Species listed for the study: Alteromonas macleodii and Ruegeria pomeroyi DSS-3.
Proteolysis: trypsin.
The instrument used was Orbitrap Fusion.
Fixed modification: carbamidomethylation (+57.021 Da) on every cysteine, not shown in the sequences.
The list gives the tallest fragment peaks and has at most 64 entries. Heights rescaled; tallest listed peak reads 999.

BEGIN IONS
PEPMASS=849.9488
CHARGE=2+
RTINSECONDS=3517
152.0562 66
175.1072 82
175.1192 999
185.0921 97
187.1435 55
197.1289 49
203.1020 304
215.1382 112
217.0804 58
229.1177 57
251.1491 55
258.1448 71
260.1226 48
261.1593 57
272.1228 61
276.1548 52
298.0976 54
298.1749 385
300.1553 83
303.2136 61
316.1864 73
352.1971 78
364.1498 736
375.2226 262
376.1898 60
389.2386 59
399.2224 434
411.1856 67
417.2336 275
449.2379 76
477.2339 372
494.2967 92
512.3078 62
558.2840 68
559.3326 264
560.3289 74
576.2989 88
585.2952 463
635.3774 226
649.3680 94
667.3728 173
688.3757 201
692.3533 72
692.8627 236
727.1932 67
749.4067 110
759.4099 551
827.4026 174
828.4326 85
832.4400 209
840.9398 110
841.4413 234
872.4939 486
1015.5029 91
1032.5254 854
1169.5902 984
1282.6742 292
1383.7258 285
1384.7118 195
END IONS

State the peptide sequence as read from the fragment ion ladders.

The precursor ion (m/z 849.9488, charge 2+) has a neutral mass of 1697.883 Da.

With water plus a proton (19.018) as the starting point, the y ladder from the C-terminus reads:
y1 175.1192: +156.1014 = R
y2 303.2136: +128.0944 = K
y4 559.3326: +256.1190 = possibly Q + Q
y5 688.3757: +129.0431 = E
y6 759.4099: +71.0342 = A
y7 872.4939: +113.0840 = L/I
y8 1032.5254: +160.0315 = C(+57.02)
y9 1169.5902: +137.0648 = H
y10 1282.6742: +113.0840 = L/I
y11 1383.7258: +101.0516 = T
The whole peptide (MH+) lies 315.16 above the last y ion, matching a gap of unknown composition

b ions: N-terminus first, starting mass one proton (1.007):
b2 203.1020: +202.0947 = a gap consistent with A + M, or T + T
b3 316.1864: +113.0844 = L/I
b4 417.2336: +101.0472 = T
b6 667.3728: +250.1392 = a gap consistent with H + L/I
b7 827.4026: +160.0298 = C(+57.02)

From these steps alone: [202.0947 Da]LTLHCLAE[256.1190 Da]KR. L is written for L/I.

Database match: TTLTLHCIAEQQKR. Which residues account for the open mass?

202.0947 = TT (calculated 202.095)
256.1190 = QQ (calculated 256.117)
Its calculated mass is 1697.888 Da, and the precursor gives 1697.883.

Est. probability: 99%
Annotation: y1 (175.1192); y2 (303.2136); y4 (559.3326); y5 (688.3757); y6 (759.4099); y7 (872.4939); y8 (1032.5254); y9 (1169.5902); y9^2+ (585.2952); y10 (1282.6742); y11 (1383.7258); y11^2+ (692.3533); b2 (203.1020); b3 (316.1864); b4 (417.2336); b6 (667.3728); b7 (827.4026); y8-17 (1015.5029); y9-18^2+ (576.2989); b2-18 (185.0921); b3-18 (298.1749); b4-18 (399.2224); b5-18 (512.3078); b6-18 (649.3680); a2 (175.1072); a4 (389.2386); precursor-18^2+ (840.9398); precursor-17^2+ (841.4413); internal-TL-28 (187.1435); internal-TL-18 (197.1289); internal-TL (215.1382); internal-LH (251.1491); internal-HC (298.0976); internal-TLH (352.1971)